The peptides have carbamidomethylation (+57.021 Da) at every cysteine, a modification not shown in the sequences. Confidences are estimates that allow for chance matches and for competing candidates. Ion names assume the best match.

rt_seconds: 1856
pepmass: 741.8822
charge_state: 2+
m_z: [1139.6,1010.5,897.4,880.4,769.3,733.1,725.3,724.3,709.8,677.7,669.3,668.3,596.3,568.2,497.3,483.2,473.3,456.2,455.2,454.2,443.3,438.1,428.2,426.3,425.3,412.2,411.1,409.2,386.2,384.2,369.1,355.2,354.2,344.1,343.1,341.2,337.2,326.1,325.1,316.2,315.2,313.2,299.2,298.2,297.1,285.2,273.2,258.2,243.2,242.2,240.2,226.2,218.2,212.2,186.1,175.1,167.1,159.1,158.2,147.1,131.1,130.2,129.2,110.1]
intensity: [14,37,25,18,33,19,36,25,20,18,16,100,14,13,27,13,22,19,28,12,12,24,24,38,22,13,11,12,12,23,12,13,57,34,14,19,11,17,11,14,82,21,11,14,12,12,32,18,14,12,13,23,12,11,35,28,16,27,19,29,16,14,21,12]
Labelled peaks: y1 +K (147.1); y2 +A (218.2); y3 +P (315.2); y4 +Q (443.3); y6 +PQ (668.3); y7 +T (769.3); y8 +Q (897.4); y9 +I (1010.5); y10 +E (1139.6); b2 +SA (159.1); b3 +N (273.2); b4 +A (344.1); b5 +E (473.3); y1-H2O (129.2); y3-H2O (297.1); y4-H2O (425.3); y8-NH3 (880.4); b4-H2O (326.1); b5-H2O (455.2); b6-H2O (568.2); a2 (131.1); p-H2O²⁺ (733.1); y6 M+1 (669.3)
Interpretation: SANAEIQTPQQPAK - 99%
PTMs: none
Calculated mass: 1481.7474 Da
Matched intensity: 46%
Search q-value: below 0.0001
Measured neutral mass: 1481.750 Da

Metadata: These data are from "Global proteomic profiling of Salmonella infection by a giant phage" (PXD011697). The material is from Salmonella phage SPN3US. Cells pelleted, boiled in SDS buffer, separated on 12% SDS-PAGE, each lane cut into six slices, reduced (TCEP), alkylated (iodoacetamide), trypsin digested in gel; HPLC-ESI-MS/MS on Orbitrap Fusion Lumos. Sample details: material: cells; medium: M9CA medium with glucose. Peptides were produced with trypsin as the protease. Instrument = Orbitrap Fusion Lumos. Fragments were measured at unit resolution, so match them within 0.5 m/z.